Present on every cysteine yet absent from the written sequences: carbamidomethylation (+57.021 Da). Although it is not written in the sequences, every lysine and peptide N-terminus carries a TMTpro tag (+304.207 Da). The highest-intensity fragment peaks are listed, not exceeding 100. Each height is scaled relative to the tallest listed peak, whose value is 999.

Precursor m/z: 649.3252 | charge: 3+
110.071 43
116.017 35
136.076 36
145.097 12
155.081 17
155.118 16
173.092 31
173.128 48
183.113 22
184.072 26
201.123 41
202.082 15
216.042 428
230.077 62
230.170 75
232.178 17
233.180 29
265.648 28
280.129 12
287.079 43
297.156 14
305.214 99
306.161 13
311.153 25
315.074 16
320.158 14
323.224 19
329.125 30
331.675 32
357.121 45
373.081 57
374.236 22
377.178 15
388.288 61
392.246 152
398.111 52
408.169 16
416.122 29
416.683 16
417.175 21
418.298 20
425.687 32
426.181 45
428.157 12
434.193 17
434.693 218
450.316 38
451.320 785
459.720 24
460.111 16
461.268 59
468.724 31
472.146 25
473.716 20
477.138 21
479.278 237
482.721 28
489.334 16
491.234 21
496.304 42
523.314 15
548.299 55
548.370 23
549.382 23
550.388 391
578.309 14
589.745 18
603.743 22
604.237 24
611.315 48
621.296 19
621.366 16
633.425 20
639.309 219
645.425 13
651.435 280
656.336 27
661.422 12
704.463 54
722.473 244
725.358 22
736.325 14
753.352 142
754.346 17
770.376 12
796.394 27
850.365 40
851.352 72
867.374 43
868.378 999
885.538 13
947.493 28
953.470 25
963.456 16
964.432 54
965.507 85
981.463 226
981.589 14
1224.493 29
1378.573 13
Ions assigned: y1 = 451.320, y2 = 550.388, y3 = 651.435, y4 = 722.473, y5 = 965.507, b1 = 392.246, b2 = 479.278, b3 = 639.309, b4 = 753.352, b5 = 868.378, b6 = 981.463, b7 = 1224.493, y3-18 = 633.425, y4-18 = 704.463, y5-18 = 947.493, b2-18 = 461.268, b3-18 = 621.296, b4-17 = 736.325, b5-18 = 850.365, b5-17 = 851.352, b6-18 = 963.456, b6-17 = 964.432, b9-18 = 1378.573, a3 = 611.315, a4 = 725.358, a6 = 953.470, int. AT-28 = 145.097, int. AT-18 = 155.081, int. AT = 173.092, int. TV-28 = 173.128, int. TV-18 = 183.113, int. TV = 201.123, int. ND-28 = 202.082, int. ND = 230.077, int. Y[+79.9663]A-28 = 287.079, int. Y[+79.9663]A = 315.074, int. LY[+79.9663]-28 = 329.125, int. LY[+79.9663] = 357.121, int. Y[+79.9663]AT-18 = 398.111, int. Y[+79.9663]AT = 416.122, int. LY[+79.9663]A = 428.157, int. DLY[+79.9663] = 472.146, int. SCND = 477.138, imm. Y = 136.076, imm. Y(ph) = 216.042, whole tag = 305.214
Candidates:
1. SSCNDLY[+79.9663]ATVK [99%]
Mods: phosphorylation on Y7
Monoisotopic mass: 1944.9513 Da
Precursor mass error: +1.3 ppm
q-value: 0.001
Source protein: Phosphoprotein associated with glycosphingolipid-enriched microdomains 1 (PAG1, Q9NWQ8)
Termini: one end was not made by the enzyme

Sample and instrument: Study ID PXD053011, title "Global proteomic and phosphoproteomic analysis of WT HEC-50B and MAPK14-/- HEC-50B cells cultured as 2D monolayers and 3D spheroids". The sample analysed here came from Homo sapiens. The study asks how 3D spheroid culture, which mimics malignant peritoneal effusion, changes the proteome and phosphoproteome of high grade endometrial carcinoma cells, and whether the kinase MAPK14 (p38a) is needed for these changes. Wild type and MAPK14 knockout HEC-50B cells were grown as 2D monolayers or 3D spheroids for 12 days in biological triplicate, then TMTpro 16plex labelled and pooled. These runs are the phosphopeptide-enriched fractions of the pooled plex. The sample: strain: HEC-50B; material: cells; time: 12 days culture; extract: phosphopeptides (Fe-NTA enrichment); mixed conditions: wild type and MAPK14 knockout, 2D monolayer and 3D spheroid; fraction: 2. Protease for the digest: trypsin. Acquired on Orbitrap Exploris 480 with HCD.